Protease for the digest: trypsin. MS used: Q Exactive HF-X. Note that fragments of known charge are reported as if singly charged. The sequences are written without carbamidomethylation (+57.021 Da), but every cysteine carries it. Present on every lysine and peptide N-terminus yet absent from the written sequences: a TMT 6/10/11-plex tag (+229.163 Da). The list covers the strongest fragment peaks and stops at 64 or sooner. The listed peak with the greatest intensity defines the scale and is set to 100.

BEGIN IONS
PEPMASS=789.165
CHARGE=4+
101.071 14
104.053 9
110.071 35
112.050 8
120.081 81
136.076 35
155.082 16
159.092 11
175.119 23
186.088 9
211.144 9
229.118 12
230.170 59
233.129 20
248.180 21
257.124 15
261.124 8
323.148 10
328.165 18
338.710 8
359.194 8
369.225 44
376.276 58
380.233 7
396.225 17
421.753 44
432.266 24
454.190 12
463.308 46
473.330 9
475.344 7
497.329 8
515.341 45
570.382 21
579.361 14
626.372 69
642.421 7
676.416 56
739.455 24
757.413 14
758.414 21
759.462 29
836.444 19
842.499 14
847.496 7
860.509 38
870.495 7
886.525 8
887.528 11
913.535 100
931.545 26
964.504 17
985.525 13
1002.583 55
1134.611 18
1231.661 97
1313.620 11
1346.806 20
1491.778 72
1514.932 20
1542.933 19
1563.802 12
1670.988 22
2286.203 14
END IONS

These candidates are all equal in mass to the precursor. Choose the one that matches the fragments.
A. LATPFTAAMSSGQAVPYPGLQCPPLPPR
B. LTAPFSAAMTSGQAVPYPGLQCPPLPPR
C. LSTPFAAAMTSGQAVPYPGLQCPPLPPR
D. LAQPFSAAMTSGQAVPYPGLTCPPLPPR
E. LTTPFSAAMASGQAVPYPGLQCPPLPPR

It's A: LATPFTAAMSSGQAVPYPGLQCPPLPPR.

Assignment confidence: 0.99
Interpreted peaks: y1 (175.119) | y3 (369.225) | y5 (579.361) | y6 (676.416) | y6++ (338.710) | y7 (836.444) | y8 (964.504) | y10 (1134.611) | y11 (1231.661) | y13 (1491.778) | b3 (515.341) | b5 (759.462) | b6 (860.509) | b7 (931.545) | b8 (1002.583) | b14 (1563.802) | b3-H2O (497.329) | b6-H2O (842.499) | b7-H2O (913.535) | int PG (155.082) | int GQ (186.088) | int PL (211.144) | int PY-CO (233.129) | int GQA (257.124) | int PY (261.124) | int QAVP (396.225) | imm. Q (101.071) | imm. M (104.053) | imm. F (120.081) | imm. Y (136.076) | cleaved tag (230.170)